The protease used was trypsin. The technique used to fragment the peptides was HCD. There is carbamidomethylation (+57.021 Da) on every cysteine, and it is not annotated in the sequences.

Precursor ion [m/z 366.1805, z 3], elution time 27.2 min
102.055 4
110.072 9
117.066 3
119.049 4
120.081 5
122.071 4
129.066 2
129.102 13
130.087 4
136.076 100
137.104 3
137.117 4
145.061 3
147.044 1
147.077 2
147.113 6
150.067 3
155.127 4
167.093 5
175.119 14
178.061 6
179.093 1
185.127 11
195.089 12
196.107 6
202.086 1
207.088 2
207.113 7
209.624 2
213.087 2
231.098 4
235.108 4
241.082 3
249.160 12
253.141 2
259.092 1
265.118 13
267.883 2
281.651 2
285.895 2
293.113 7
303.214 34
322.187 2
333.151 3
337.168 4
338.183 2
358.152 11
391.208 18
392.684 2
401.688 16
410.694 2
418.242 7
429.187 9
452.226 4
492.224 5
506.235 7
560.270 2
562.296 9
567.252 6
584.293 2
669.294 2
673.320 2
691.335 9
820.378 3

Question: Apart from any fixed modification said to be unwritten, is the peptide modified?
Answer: Yes, report deamidation on N7.

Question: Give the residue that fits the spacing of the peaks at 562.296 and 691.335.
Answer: For a gap of 129.039, the match is glutamate (E), with residue mass 129.043.

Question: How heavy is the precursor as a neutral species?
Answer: 1095.520 Da, from (m/z − 1.00728) × 3.

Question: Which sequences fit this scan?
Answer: LYEEGSN(deam)KR (prob. 0.99)

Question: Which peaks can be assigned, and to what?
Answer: 175.119 (y1); 303.214 (y2); 418.242 (y3); 209.624 (y3²⁺); 253.141 (y4²⁺); 562.296 (y5); 281.651 (y5²⁺); 691.335 (y6); 820.378 (y7); 410.694 (y7²⁺); 492.224 (y8²⁺); 673.320 (y6-H2O); 337.168 (y6-H2O²⁺); 401.688 (y7-H2O²⁺); 249.160 (a2); 117.066 (internal-GS-CO); 145.061 (internal-GS); 231.098 (internal-EE-CO); 241.082 (internal-EE-H2O); 259.092 (internal-EE); 265.118 (internal-YE-CO); 293.113 (internal-YE); 102.055 (imm E); 136.076 (imm Y)

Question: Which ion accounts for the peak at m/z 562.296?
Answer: Ion y5 is the peak at m/z 562.296: the last 5 residues (GSNKR), charge 1+.